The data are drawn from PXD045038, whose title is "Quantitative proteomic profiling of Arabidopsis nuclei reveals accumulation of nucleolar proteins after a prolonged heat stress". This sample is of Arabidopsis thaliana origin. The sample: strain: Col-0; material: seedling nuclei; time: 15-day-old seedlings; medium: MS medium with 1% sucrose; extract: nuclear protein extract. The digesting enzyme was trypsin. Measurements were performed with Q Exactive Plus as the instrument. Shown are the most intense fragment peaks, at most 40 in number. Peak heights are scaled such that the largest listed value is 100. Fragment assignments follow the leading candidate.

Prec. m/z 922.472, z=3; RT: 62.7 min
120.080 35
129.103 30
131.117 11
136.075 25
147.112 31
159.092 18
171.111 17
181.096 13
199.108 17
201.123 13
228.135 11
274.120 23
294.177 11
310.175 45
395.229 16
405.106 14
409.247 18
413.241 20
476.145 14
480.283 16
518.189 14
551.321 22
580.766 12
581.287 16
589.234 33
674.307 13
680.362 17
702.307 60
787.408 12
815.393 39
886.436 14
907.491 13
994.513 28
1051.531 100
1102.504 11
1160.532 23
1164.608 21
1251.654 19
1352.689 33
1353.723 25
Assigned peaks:
y1+ 147.11
y2+ 310.18
y3+ 409.25
y4+ 480.28
y5+ 551.32
y6+ 680.36
y8+ 907.49
y9+ 994.51
y10+ 1051.53
y11+ 1164.61
y12+ 1251.65
y13+ 1352.69
b2+ 274.12
b4+ 518.19
b5+ 589.23
b6+ 702.31
b7+ 815.39
b8+ 886.44
b10+ 1102.50
y1-H2O+ 129.10
int LG 171.11
int PT-H2O 181.10
int PT 199.11
int SL 201.12
int NL 228.14
int C[Carbamidomethyl]ED 405.11
int DALI 413.24
int C[Carbamidomethyl]EDA 476.15
imm(Y) 136.08
Proposed peptides:
* LC[Carbamidomethyl]EDALIATDPTITSLGSNLEAAVYK, 0.99
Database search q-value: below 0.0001; Order not shown by the fragments: L1-C2, E3-D4, T9-D10, P11-I13, N19-L20